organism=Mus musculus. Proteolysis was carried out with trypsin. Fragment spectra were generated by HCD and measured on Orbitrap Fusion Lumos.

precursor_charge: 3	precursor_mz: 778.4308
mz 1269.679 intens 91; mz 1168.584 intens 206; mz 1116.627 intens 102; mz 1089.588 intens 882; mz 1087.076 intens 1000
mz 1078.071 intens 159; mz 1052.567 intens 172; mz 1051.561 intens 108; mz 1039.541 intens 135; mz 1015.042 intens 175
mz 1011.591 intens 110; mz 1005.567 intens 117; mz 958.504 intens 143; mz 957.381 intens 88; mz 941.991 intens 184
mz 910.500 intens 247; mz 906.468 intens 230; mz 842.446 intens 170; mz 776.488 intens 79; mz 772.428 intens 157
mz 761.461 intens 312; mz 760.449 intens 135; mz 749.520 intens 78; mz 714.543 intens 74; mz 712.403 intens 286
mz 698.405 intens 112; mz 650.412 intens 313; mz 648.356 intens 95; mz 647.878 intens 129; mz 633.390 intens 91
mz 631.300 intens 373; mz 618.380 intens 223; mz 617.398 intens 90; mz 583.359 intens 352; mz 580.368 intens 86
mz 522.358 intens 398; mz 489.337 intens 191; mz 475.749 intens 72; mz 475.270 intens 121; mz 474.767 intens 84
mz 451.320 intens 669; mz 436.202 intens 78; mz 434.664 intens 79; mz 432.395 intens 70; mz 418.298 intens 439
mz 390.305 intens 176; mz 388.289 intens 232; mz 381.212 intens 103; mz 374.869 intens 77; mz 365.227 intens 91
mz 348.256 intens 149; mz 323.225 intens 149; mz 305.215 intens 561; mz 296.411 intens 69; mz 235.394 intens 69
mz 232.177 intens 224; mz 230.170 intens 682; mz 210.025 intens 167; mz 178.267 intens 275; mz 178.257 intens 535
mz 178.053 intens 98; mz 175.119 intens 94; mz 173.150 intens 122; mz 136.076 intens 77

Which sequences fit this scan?
(tmtpro)-LAEK(tmtpro)DEEMEQAK(tmtpro) (confidence 99%)

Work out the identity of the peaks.
305.215 → whole tag
390.305 → a1
418.298 → b1
451.320 → y1
489.337 → b2
522.358 → y2
583.359 → b5++
618.380 → b3
633.390 → y3-NH3
647.878 → b6++
650.412 → y3
712.403 → b7++
772.428 → prec-H2O+++
842.446 → b9++
906.468 → b10++
910.500 → y5
941.991 → b11++
958.504 → y11++
1039.541 → y6
1168.584 → y7